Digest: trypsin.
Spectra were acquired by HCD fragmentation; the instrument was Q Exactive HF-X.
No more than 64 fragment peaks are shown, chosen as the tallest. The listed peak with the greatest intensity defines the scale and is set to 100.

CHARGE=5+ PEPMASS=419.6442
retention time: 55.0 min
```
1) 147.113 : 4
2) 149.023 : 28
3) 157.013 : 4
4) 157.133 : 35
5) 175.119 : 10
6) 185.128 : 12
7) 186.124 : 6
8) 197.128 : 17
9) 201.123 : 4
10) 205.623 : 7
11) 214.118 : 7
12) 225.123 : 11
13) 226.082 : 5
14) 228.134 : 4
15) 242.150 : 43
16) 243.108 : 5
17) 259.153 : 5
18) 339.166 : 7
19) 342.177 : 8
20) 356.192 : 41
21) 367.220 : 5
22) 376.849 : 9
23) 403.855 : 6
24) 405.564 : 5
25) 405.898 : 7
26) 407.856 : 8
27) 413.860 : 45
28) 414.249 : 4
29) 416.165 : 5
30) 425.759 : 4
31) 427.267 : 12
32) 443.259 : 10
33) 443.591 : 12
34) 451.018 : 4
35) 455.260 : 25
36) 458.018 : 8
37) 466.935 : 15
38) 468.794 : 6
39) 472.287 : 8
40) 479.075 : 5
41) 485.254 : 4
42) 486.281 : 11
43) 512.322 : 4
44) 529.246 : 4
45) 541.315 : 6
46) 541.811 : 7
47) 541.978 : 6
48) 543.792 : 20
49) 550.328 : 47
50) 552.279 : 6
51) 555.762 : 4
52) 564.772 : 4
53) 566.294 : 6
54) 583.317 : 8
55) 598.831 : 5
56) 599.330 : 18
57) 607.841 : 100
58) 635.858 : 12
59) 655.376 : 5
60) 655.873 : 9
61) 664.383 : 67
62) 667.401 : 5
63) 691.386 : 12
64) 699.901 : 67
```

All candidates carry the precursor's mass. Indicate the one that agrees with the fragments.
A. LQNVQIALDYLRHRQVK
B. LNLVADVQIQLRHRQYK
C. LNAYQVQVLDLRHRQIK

Candidate A: LQNVQIALDYLRHRQVK.

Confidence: firm, 99%
What each peak is: y1 147.113 | y5 667.401 | y7++ 468.794 | y8++ 550.328 | y8+++ 367.220 | y9++ 607.841 | y9+++ 405.564 | y10++ 664.383 | y10+++ 443.259 | y11++ 699.901 | y11+++ 466.935 | b2 242.150 | b3 356.192 | b4 455.260 | b5 583.317 | y8-NH3++ 541.811 | y9-H2O++ 598.831 | y9-NH3++ 599.330 | y10-H2O++ 655.376 | y10-NH3++ 655.873 | y11-NH3++ 691.386 | b2-NH3 225.123 | b3-NH3 339.166 | b5-NH3 566.294 | a4 427.267 | internal IA-CO 157.133 | internal IA 185.128 | internal NV-CO 186.124 | internal NV 214.118 | internal VQ 228.134 | internal QN 243.108 | internal QNV 342.177 | y9+++ 13C 405.898 | y10+++ 13C 443.591